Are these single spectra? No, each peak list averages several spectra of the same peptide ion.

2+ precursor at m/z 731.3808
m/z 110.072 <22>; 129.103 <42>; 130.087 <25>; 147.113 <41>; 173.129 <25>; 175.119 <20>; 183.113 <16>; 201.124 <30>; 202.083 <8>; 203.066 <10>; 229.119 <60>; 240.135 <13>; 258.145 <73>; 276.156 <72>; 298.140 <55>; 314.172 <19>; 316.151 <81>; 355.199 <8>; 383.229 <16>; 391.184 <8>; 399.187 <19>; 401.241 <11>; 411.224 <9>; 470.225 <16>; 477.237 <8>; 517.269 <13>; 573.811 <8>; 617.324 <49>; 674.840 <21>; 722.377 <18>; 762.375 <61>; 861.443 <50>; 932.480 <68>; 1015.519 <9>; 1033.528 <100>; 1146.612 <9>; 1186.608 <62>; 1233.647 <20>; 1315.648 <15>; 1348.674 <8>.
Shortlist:
1. IDSLTAVSRQDEK (0.99)
Formula: C60H104N18O24
Bonds covered: 10 of 12
From protein: Acetyl-coenzyme A carboxylase carboxyl transferase subunit alpha (accA, P0ABD5)
Protein positions: 19-31
Protein's organism: Escherichia coli
Fragment annotation:
y_1	147.11
y_2	276.16
y_3	391.18
y_6	762.38
y_7	861.44
y_8	932.48
y_9	1033.53
y_9^2+	517.27
y_10	1146.61
y_10^2+	573.81
y_11	1233.65
y_11^2+	617.32
y_12	1348.67
y_12^2+	674.84
b_2	229.12
b_3	316.15
b_11	1186.61
b_12	1315.65
y_1-H2O	129.10
y_1-NH3	130.09
y_2-H2O	258.15
y_9-H2O	1015.52
b_3-H2O	298.14
b_4-H2O	411.22
a_2	201.12
p-H2O^2+	722.38
int. DS	203.07

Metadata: The sample analysed here came from Escherichia coli. Fragmented by HCD.